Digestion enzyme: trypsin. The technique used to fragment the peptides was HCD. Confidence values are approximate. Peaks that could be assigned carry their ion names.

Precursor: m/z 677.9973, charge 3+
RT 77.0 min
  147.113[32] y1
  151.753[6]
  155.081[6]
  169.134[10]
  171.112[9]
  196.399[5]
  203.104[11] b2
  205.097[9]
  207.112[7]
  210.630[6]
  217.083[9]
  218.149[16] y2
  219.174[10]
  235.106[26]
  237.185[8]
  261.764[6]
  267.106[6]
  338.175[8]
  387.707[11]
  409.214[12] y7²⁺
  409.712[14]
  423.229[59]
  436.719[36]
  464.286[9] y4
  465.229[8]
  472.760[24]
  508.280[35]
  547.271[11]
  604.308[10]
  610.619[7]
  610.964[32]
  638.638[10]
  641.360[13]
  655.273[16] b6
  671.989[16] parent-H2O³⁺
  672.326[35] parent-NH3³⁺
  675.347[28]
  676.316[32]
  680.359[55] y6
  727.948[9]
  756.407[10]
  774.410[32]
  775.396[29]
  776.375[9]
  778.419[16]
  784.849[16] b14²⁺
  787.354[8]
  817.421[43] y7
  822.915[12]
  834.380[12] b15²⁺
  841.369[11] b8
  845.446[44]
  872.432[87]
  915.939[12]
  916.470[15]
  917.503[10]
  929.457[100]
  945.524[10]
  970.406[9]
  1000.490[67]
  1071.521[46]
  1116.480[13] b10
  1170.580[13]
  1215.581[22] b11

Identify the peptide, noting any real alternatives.
  TTGEHEVSFQVHSEVFAK | secure, 99%

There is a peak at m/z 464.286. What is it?
You are looking at y4 at m/z 464.286, which corresponds to the last 4 residues (VFAK), charge 1+.